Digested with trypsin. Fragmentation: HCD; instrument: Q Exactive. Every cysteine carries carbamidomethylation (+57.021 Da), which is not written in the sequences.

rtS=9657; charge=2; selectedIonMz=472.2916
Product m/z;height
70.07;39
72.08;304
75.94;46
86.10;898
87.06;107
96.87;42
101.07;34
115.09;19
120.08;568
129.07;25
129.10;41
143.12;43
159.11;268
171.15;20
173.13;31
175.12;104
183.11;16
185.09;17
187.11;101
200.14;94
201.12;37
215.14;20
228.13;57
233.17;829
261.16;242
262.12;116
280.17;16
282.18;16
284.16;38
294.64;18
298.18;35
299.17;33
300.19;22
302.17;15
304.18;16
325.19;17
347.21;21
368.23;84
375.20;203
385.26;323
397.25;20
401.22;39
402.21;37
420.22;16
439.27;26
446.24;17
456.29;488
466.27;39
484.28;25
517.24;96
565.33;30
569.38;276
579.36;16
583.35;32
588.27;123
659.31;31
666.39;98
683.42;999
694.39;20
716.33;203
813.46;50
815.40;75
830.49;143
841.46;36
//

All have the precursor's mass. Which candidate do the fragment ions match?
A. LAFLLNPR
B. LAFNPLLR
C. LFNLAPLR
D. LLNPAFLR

C (LFNLAPLR).

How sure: 99%
Ions assigned:
y6	683.42
immonium L/I	86.10
a2	233.17
immonium F	120.08
y4	456.29
y3	385.26
y5	569.38
b2	261.16
b3	375.20
y7	830.49
FN internal	262.12
immonium N	87.06
y1	175.12
y6-NH3	666.39
NL-CO internal	200.14
y3-NH3	368.23
NL internal	228.13
y7-NH3	813.46
immonium P	70.07
NLA internal	299.17
y4-NH3	439.27
a3	347.21
FNLA internal	446.24
LAP internal	282.18